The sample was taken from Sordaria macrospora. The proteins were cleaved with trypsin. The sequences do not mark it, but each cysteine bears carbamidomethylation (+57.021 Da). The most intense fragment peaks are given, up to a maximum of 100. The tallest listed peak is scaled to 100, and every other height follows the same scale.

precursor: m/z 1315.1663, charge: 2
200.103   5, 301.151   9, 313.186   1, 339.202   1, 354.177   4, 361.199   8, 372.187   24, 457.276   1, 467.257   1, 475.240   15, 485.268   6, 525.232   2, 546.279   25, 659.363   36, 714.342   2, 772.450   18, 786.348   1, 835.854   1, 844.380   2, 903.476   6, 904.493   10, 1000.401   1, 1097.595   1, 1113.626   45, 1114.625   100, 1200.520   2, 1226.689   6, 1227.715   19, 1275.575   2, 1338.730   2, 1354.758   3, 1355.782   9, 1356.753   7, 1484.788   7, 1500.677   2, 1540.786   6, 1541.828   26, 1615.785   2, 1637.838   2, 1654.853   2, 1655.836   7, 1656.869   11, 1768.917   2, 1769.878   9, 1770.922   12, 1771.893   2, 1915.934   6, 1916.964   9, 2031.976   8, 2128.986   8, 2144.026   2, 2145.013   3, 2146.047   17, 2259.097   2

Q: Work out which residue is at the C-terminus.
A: Arginine, i.e. R.

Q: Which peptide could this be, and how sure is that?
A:
* TAQAINDFNNGEQLPLMILANWR	0.99

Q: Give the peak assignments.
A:
mz,ion
200.103,internal AQ
301.151,b3
313.186,internal QAI
339.202,internal QLP
354.177,b4-H2O
361.199,y2
372.187,b4
457.276,a5
467.257,b5-H2O
475.240,y3
485.268,b5
546.279,y4
659.363,y5
714.342,b7
772.450,y6
844.380,b8-NH3
903.476,y7
1113.626,y9
1226.689,y10
1275.575,b12
1354.758,y11
1637.838,y14-NH3
1654.853,y14
1768.917,y15
2145.013,y18

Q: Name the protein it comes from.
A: Biotin carboxylase (SMACR_09567, A0A8S8ZG96), residues 1955 to 1977.

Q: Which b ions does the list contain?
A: b3, b4, b5, b7 and b12.

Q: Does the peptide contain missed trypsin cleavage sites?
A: No.

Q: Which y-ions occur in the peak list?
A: y2, y3, y4, y5, y6, y7, y9, y10, y11, y14, y15 and y18.